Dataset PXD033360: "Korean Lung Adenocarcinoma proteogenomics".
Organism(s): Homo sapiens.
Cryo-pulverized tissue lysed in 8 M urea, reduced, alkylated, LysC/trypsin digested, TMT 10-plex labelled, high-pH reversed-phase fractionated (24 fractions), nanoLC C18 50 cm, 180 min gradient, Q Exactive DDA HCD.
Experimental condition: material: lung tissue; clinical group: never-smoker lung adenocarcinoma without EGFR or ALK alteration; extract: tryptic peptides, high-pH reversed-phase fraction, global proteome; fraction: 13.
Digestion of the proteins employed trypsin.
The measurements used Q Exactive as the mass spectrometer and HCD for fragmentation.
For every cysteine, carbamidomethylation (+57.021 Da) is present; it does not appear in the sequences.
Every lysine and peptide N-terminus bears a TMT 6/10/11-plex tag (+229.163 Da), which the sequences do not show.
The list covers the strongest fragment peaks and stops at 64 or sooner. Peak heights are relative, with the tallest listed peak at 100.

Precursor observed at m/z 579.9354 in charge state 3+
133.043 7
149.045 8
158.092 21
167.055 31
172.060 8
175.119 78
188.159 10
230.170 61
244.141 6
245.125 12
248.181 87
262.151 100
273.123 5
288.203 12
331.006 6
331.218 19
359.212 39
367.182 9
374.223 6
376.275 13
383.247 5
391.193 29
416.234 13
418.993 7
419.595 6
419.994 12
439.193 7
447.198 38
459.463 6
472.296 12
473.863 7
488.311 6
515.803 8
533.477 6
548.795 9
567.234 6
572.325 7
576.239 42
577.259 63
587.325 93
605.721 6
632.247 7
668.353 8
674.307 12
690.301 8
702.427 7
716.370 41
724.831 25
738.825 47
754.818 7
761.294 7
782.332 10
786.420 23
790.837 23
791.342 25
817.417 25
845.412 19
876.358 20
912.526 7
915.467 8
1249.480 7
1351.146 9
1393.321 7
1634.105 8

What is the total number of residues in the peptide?
12 residues in total.

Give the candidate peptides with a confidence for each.
#1 EIDEECRGEESR, confident, 99%

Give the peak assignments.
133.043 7 immonium C(cam)
149.045 8 ?
158.092 21 y1-NH3
167.055 31 ?
172.060 8 ?
175.119 78 y1
188.159 10 ?
230.170 61 tag ion
244.141 6 y2-H2O
245.125 12 y2-NH3
248.181 87 ?
262.151 100 y2
273.123 5 ?
288.203 12 ?
331.006 6 ?
331.218 19 a1
359.212 39 b1
367.182 9 y6(2+)
374.223 6 ?
376.275 13 ?
383.247 5 ?
391.193 29 y3
416.234 13 ?
418.993 7 ?
419.595 6 ?
419.994 12 ?
439.193 7 ?
447.198 38 y7(2+)
459.463 6 ?
472.296 12 b2
473.863 7 ?
488.311 6 ?
515.803 8 ?
533.477 6 ?
548.795 9 ?
567.234 6 y9-H2O(2+)
572.325 7 ?
576.239 42 y9(2+)
577.259 63 y5
587.325 93 b3
605.721 6 ?
632.247 7 ?
668.353 8 ?
674.307 12 b9(2+)
690.301 8 y11(2+)
702.427 7 ?
716.370 41 b4
724.831 25 ?
738.825 47 b10(2+)
754.818 7 ?
761.294 7 ?
782.332 10 b11(2+)
786.420 23 ?
790.837 23 ?
791.342 25 ?
817.417 25 a5
845.412 19 b5
876.358 20 y7-NH3
912.526 7 ?
915.467 8 ?
1249.480 7 y10-NH3
1351.146 9 ?
1393.321 7 ?
1634.105 8 ?

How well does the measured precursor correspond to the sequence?
The deviation from the calculated m/z of 579.9352 is +0.3 ppm.

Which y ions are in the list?
y1, y2, y3, y5, y6, y7, y9 and y11.

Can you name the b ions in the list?
b1, b2, b3, b4, b5, b9, b10 and b11.